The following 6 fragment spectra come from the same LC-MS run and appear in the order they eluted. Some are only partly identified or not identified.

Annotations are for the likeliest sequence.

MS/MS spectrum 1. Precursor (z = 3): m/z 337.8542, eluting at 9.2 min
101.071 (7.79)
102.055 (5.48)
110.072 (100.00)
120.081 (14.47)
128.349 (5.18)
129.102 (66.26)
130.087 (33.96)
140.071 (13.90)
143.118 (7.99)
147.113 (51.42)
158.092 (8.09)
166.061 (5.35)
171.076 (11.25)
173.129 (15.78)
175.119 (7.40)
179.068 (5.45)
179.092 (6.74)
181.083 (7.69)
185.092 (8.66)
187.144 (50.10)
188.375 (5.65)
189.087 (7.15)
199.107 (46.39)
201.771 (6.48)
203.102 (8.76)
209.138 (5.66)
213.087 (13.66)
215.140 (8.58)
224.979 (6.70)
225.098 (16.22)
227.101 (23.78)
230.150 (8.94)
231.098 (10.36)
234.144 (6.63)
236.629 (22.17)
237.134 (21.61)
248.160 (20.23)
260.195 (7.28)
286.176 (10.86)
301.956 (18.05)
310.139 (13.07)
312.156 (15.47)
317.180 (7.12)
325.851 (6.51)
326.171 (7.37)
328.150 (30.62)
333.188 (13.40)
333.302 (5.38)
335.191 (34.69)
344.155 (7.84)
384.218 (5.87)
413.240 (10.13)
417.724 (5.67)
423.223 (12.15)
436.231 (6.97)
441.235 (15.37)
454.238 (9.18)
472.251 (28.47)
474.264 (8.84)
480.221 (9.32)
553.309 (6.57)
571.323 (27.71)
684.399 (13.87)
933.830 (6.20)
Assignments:
ion	m/z
y1 +K	147.113
y2 +T	248.160
y3 +S	335.191
y4 +H	472.251
y4(2+)	236.629
y5 +V	571.323
y6 +I	684.399
b2 +PE	227.101
b3 +T	328.150
b4 +I	441.235
y1-H2O	129.102
y1-NH3	130.087
y2-H2O	230.150
y3-H2O	317.180
y4-H2O	454.238
y5-H2O	553.309
b3-H2O	310.139
b4-H2O	423.223
a2	199.107
a4	413.240
int. ST-H2O	171.076
int. TI-CO	187.144
int. ST	189.087
int. ET-CO	203.102
int. VH-CO	209.138
int. ET-H2O	213.087
int. TI	215.140
int. HS	225.098
int. ET	231.098
int. VH	237.134
Imm-E	102.055
Imm-H	110.072
ID: PETIVHSTK (0.99)
Theoretical neutral mass: 1010.5397 Da
Error: +1.1 ppm
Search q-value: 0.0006
Specificity: one end was not made by the enzyme

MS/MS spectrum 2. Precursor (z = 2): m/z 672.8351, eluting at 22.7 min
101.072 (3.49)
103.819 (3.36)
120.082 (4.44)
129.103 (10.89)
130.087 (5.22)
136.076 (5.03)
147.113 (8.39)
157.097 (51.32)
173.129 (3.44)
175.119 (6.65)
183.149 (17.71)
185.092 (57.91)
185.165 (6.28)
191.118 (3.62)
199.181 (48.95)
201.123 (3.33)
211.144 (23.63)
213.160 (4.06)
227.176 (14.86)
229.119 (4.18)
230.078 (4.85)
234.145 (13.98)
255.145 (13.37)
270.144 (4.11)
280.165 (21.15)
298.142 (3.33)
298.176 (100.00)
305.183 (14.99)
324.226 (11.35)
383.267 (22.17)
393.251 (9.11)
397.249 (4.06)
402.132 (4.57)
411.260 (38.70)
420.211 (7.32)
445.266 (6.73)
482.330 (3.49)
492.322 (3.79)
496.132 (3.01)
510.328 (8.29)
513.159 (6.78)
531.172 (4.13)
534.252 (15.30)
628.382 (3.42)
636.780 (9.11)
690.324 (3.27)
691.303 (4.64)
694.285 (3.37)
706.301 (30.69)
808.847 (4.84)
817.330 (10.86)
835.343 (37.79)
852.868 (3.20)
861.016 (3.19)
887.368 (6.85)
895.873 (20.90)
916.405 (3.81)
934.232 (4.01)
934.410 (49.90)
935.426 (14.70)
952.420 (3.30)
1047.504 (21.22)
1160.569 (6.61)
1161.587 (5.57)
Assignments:
ion	m/z
y1 +K	147.113
y2 +S	234.145
y3 +A	305.183
y4 +D	420.211
y5 +N	534.252
y7 +GD	706.301
y8 +E	835.343
y9 +V	934.410
y10 +L	1047.504
b2 +SP	185.092
b3 +L	298.176
b4 +L	411.260
b5 +V	510.328
y1-H2O	129.103
y1-NH3	130.087
y8-H2O	817.330
y9-H2O	916.405
b3-H2O	280.165
b4-H2O	393.251
b5-H2O	492.322
a2	157.097
a4	383.267
int. PL-CO	183.149
int. LV-CO	185.165
int. LL-CO	199.181
int. VE-CO	201.123
int. PL	211.144
int. LV	213.160
int. LL	227.176
int. VE	229.119
int. DN	230.078
int. PLL	324.226
ID: SPLLVEGDNDASK (0.99)
Theoretical neutral mass: 1343.6569 Da
Error: -0.9 ppm
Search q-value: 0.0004
Specificity: one end was not made by the enzyme

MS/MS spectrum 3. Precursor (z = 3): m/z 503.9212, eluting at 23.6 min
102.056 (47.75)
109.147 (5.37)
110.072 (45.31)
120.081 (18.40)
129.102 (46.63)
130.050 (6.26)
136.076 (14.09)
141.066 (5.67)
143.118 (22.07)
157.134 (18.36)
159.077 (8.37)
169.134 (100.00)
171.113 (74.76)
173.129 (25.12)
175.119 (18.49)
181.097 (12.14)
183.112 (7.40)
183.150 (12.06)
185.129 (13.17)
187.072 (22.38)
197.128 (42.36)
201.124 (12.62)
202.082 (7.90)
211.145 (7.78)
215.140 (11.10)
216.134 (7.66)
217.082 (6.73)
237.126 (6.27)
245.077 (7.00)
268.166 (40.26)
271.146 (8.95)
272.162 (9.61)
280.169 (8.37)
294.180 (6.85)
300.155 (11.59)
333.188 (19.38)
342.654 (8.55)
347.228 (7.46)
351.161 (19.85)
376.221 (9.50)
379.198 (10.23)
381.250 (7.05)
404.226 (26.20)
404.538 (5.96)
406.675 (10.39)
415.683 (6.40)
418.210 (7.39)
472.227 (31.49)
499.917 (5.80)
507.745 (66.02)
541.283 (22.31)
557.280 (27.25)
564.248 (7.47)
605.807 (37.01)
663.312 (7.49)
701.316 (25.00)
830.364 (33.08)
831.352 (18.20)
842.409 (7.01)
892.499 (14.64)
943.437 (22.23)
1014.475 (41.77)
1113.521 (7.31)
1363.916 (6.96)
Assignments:
ion	m/z
y1 +R	175.119
y3 +TG	333.188
y4 +A	404.226
y5 +H	541.283
y5(2+)	271.146
y6 +C(cam)	701.316
y6(2+)	351.161
y7 +E	830.364
y7(2+)	415.683
y8 +L	943.437
y8(2+)	472.227
y9 +A	1014.475
y9(2+)	507.745
y10(2+) +V	557.280
y11(2+) +P	605.807
b2 +LG	171.113
b3 +E	300.155
y6-NH3(2+)	342.654
y7-H2O(2+)	406.675
b4-H2O	379.198
a2	143.118
a3	272.162
int. TG-H2O	141.066
int. AL-CO	157.134
int. TG	159.077
int. PV-CO	169.134
int. AL	185.129
int. GE	187.072
int. PV	197.128
int. PVA	268.166
int. PVAL	381.250
Imm-E	102.056
Imm-H	110.072
ID: LGEPVALEC(cam)HATGR (0.99)
Theoretical neutral mass: 1508.7406 Da
Error: +0.8 ppm
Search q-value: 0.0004

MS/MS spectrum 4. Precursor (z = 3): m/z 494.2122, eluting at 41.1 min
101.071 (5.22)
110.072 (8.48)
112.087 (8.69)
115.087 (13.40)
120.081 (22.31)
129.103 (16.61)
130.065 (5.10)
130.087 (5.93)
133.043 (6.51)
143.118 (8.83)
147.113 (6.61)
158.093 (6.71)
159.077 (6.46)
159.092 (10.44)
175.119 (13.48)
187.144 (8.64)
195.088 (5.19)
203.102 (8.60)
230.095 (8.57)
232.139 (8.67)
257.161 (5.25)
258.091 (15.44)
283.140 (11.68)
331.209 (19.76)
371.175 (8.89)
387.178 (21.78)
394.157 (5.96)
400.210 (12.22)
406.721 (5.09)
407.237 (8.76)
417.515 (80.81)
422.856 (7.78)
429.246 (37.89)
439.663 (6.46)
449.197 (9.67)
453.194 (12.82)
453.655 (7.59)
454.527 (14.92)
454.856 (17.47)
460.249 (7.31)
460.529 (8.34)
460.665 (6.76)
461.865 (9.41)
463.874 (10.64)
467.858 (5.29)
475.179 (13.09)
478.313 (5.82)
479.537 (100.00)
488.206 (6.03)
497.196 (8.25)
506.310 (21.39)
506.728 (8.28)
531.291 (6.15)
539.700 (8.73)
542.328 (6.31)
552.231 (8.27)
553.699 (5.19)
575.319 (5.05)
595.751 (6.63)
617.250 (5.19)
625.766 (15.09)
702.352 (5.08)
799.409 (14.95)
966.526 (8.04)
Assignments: no ion series assigned
ID: none found

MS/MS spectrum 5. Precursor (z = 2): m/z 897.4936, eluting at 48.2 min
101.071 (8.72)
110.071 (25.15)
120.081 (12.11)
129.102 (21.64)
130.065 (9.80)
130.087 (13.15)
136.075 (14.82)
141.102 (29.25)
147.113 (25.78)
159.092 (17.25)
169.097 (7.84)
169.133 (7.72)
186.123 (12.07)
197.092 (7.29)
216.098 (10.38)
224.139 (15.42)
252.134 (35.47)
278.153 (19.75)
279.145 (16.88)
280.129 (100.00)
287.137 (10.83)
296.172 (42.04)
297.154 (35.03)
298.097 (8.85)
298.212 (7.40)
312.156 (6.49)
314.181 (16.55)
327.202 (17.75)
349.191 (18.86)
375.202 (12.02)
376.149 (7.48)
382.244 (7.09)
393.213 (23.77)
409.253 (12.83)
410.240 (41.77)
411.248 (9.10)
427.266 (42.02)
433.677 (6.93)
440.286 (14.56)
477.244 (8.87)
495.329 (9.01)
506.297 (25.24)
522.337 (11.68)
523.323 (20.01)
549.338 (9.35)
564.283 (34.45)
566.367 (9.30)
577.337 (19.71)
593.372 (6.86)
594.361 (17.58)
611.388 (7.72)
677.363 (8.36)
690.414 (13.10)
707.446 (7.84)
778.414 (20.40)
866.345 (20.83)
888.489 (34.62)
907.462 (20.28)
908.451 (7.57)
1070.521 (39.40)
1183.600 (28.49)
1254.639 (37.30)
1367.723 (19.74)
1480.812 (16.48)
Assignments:
ion	m/z
y1 +K	147.113
y2 +M	278.153
y3 +A	349.191
y4 +Q	477.244
y5 +S	564.283
y6 +I	677.363
y7 +T	778.414
y8 +E	907.462
y9 +Y	1070.521
y10 +L	1183.600
y11 +A	1254.639
y12 +L	1367.723
y13 +L	1480.812
b2 +QK(cam)	314.181
b3 +L	427.266
b5 +LA	611.388
y1-H2O	129.102
y1-NH3	130.087
b2-H2O	296.172
b2-NH3	297.154
b3-H2O	409.253
b3-NH3	410.240
b4-H2O	522.337
b4-NH3	523.323
b5-H2O	593.372
b5-NH3	594.361
b6-NH3	707.446
a1	101.071
p-H2O(2+)	888.489
int. SQ	216.098
int. SQA	287.137
int. LLA	298.212
Imm-Y	136.075
ID: QK(cam)LLALYETISQAMK (0.75)

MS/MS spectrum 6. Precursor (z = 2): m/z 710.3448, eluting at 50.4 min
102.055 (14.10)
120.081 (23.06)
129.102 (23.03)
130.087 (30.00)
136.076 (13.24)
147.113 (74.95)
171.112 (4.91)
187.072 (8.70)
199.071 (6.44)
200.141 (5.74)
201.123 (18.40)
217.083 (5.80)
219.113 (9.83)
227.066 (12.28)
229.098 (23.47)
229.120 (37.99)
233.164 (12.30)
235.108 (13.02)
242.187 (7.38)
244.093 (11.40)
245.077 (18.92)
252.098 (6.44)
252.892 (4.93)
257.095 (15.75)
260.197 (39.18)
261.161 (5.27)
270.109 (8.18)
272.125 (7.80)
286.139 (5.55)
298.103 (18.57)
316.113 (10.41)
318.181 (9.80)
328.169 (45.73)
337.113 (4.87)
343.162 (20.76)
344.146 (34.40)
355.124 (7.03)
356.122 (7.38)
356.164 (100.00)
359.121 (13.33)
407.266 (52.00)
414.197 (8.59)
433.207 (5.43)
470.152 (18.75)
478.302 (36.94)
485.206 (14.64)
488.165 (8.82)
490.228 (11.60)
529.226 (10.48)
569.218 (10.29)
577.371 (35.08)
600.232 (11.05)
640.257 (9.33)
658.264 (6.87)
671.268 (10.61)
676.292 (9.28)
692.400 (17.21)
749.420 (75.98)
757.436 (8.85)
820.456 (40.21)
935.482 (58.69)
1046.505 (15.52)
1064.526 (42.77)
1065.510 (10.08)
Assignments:
ion	m/z
y1 +K	147.113
y2 +I	260.197
y3 +F	407.266
y4 +A	478.302
y5 +V	577.371
y6 +D	692.400
y7 +G	749.420
y8 +A	820.456
y9 +D	935.482
y10 +E	1064.526
b2 +C(pyrocam)L	257.095
b3 +V	356.164
b4 +E	485.206
b5 +D	600.232
b6 +A	671.268
y1-H2O	129.102
y1-NH3	130.087
y2-H2O	242.187
a2	229.098
a3	328.169
int. VA	171.112
int. DA	187.072
int. VE-CO	201.123
int. ED-CO	217.083
int. AF	219.113
int. ED-H2O	227.066
int. VE	229.120
int. FI-CO	233.164
int. DAG	244.093
int. ED	245.077
int. FI	261.161
int. GDV	272.125
int. DVA	286.139
int. EDA-H2O	298.103
int. EDA	316.113
int. VAF	318.181
int. AGDV	343.162
int. VED	344.146
int. DAGD	359.121
int. DVAF	433.207
Imm-E	102.055
Imm-F	120.081
ID: C(pyrocam)LVEDAGDVAFIK (0.75)

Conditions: Sample origin: Salmo salar. Conditions of this sample: material: blood serum. Digestion was done with trypsin. Which instrument and fragmentation? Q Exactive and HCD.